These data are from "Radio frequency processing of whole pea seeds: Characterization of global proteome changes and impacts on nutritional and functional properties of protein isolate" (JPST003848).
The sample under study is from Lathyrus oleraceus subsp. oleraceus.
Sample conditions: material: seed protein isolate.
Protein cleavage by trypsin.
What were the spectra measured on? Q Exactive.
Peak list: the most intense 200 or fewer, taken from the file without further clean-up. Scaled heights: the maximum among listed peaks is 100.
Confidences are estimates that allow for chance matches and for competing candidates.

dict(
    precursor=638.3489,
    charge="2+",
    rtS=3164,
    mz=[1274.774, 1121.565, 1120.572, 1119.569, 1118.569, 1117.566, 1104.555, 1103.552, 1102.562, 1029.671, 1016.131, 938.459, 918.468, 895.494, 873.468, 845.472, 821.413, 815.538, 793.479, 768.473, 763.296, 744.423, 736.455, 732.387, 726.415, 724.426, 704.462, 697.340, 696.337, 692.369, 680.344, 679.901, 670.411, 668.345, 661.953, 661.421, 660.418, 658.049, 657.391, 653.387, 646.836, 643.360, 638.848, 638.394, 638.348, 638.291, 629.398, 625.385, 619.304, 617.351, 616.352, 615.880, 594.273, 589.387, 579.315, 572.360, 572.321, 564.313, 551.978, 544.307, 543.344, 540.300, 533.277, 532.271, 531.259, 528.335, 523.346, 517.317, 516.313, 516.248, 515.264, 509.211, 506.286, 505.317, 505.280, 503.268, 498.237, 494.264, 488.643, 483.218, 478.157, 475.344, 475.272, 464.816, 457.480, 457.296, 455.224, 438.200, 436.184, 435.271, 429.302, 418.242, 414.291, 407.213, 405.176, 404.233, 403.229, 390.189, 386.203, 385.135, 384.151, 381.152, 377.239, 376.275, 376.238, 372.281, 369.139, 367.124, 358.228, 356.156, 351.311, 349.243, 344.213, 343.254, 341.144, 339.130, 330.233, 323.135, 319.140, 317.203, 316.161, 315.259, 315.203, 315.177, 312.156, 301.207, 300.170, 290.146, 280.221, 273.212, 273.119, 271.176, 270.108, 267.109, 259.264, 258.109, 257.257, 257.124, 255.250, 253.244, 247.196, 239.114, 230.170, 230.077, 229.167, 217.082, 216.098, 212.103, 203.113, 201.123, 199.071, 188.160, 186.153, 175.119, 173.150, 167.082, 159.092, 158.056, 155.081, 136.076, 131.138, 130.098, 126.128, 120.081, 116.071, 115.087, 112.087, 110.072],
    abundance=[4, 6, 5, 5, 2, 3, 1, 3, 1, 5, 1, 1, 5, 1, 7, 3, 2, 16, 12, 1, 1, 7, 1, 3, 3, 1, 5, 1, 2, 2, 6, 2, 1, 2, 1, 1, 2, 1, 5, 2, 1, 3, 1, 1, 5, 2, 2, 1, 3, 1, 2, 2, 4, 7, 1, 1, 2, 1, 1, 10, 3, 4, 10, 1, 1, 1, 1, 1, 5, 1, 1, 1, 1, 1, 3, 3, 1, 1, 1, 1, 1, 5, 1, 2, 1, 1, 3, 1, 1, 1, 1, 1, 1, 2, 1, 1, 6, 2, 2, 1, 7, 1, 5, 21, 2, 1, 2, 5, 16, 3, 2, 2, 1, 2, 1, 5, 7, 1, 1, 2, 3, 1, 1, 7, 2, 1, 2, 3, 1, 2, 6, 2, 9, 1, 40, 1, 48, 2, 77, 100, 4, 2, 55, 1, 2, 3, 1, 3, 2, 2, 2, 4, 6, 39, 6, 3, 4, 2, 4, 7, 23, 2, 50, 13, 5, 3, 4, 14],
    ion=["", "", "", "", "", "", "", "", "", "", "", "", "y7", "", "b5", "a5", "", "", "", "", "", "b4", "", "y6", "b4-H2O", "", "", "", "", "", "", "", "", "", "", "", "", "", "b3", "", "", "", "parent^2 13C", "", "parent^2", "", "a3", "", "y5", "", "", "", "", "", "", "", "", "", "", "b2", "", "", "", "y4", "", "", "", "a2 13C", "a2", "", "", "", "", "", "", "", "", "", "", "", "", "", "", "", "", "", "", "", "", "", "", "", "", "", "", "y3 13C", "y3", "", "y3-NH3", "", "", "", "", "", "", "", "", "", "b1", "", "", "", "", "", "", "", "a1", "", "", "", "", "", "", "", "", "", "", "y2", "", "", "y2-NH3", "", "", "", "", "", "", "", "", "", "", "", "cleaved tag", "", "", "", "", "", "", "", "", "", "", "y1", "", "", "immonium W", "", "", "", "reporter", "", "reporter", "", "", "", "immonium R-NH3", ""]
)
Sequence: [TMT6plex]-QWLSEIDR (prob. 0.99)
PTMs: a TMT 6/10/11-plex tag on the N-terminus
Monoisotopic mass: 1274.6822 Da
Precursor error: +0.8 ppm
Backbone bonds with an ion: 7 of 7
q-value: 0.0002